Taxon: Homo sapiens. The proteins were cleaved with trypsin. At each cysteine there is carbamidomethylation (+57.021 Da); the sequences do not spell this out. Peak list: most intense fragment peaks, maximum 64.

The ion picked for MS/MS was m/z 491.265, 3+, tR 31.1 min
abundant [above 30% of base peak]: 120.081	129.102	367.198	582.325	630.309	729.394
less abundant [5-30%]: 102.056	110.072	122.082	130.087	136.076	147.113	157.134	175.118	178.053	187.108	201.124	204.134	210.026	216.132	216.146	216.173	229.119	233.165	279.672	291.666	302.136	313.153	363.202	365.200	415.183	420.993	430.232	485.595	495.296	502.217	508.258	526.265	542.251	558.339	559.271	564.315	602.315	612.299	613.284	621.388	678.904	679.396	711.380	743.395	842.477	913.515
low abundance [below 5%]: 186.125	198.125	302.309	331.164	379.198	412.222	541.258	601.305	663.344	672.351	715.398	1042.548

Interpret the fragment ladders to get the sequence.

With m/z 491.265 and charge 3+, the precursor has a neutral mass of 1470.773 Da.

Reading the y ions from the C-terminus, with water plus a proton (19.018) as the start:
y1 147.113: +128.095 = K
y2 204.134: +57.021 = G
y3 367.198: +163.064 = Y
y4 495.296: +128.098 = K
y5 582.325: +87.029 = S
y6 729.394: +147.069 = F
y7 842.477: +113.083 = L/I
y8 913.515: +71.038 = A
y9 1042.548: +129.033 = E
Intact peptide (MH+) less the final y ion: 429.23 = a stretch that the mass alone does not identify

b ladder from the N-terminus, baseline proton = 1.007:
b2 216.132: +215.125 = a gap that could be K + S
b3 331.164: +115.032 = D
b4 430.232: +99.068 = V
b5 559.271: +129.039 = E
b6 630.309: +71.038 = A
b7 743.395: +113.086 = L/I

Partial sequence: <gap 215.125>DVEALFSKYGK. I and L are not distinguished.

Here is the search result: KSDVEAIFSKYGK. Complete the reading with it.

215.125 = KS (calculated 215.127)
Peptide mass: 1470.772 Da (calculated).

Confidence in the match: very high, 99%
Fragment assignments:
120.081 imm. F
729.394 y6
129.102 y1-H2O
630.309 b6
582.325 y5
367.198 y3
365.200 y6++
559.271 b5
136.076 imm. Y
743.395 b7
216.132 b2
613.284 b6-NH3
495.296 y4
526.265 int FSKY
102.056 imm. E
602.315 a6
842.477 y7
147.113 y1
204.134 y2
430.232 b4
913.515 y8
564.315 y5-H2O
612.299 b6-H2O
363.202 int FSK
711.380 y6-H2O
542.251 b5-NH3
291.666 y5++
130.087 y1-NH3
229.119 int VE
201.124 int VE-CO
187.108 y2-NH3
415.183 int DVEA
302.136 int SDV
313.153 b3-H2O
485.595 precursor-NH3+++
412.222 b4-H2O
672.351 y12++
186.125 y2-H2O
1042.548 y9
379.198 int SKY
715.398 a7
663.344 b12++
331.164 b3
198.125 b2-H2O
541.258 b5-H2O